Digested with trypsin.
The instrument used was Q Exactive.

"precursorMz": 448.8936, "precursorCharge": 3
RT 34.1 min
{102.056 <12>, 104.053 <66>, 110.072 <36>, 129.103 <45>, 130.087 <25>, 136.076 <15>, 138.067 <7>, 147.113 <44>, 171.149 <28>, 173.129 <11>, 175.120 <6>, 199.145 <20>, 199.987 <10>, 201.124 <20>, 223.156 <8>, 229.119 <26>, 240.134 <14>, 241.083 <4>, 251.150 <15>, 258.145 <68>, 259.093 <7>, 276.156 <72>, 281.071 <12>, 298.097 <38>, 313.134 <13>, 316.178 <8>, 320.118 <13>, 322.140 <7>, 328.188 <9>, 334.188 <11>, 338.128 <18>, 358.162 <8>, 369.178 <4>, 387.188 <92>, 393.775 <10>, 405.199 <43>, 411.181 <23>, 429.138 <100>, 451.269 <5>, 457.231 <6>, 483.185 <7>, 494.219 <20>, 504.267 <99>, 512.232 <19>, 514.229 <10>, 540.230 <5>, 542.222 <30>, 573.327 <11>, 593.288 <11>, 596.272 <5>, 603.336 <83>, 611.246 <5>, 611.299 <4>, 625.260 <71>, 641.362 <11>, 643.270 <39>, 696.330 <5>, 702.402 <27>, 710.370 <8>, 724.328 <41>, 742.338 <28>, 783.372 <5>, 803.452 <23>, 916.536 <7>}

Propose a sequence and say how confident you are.
MC(cam)HITVVVEEK [very strong]

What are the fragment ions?
102.056	imm E
104.053	imm M
110.072	imm H
129.103	y1-H2O
130.087	y1-NH3
147.113	y1
171.149	int(VV-CO)
173.129	int(TV-CO)
199.145	int(VV)
201.124	int(TV)
223.156	int(HI-CO)
229.119	int(VE)
241.083	int(EE-H2O)
251.150	int(HI)
258.145	y2-H2O
259.093	int(EE)
276.156	y2
298.097	int(C(cam)H)
313.134	b5-H2O++
322.140	b5++
328.188	int(VVE)
358.162	int(VEE)
387.188	y3-H2O
405.199	y3
411.181	int(C(cam)HI)
429.138	b3
451.269	int(HITV)
457.231	int(VVEE)
504.267	y4
512.232	int(C(cam)HIT)
514.229	a4
542.222	b4
603.336	y5
625.260	b5-H2O
643.270	b5
702.402	y6
724.328	b6-H2O
742.338	b6
803.452	y7
916.536	y8